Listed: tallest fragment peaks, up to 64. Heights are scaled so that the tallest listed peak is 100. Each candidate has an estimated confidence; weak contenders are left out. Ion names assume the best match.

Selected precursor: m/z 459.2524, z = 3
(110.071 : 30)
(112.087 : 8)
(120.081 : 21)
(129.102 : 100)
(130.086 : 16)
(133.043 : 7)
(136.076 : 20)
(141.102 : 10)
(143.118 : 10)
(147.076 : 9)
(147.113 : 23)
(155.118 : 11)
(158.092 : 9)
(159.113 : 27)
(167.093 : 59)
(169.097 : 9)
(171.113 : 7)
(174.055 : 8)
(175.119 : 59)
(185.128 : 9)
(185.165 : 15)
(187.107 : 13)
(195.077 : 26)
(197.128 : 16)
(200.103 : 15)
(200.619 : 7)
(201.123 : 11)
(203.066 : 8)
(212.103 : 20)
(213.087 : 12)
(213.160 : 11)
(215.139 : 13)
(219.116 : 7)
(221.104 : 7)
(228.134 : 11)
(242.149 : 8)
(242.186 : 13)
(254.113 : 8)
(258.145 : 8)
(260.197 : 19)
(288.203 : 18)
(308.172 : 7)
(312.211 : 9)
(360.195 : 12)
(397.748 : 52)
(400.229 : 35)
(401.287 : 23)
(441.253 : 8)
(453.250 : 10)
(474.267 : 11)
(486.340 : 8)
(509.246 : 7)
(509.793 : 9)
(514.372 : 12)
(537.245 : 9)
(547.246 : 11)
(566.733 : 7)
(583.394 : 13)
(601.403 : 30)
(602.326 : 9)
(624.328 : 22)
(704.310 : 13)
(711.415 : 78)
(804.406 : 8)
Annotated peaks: 175.119 is y1, 400.229 is y4, 200.619 is y4^2, 711.415 is y7, 453.250 is y8^2, 509.793 is y9^2, 624.328 is y11^2, 158.092 is y1-17, 537.245 is internal NDLH(+57.02), 110.071 is imm(H), 112.087 is imm(R-17)
Top hit: KNDLH(+57.02)PTLPAGR
Confidence: favoured

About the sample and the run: Species: Bos taurus. Sample conditions: material: rod outer segment membranes. Digestion enzyme: trypsin. Tandem mass spectra were obtained on Orbitrap Exploris 480 by means of HCD fragmentation.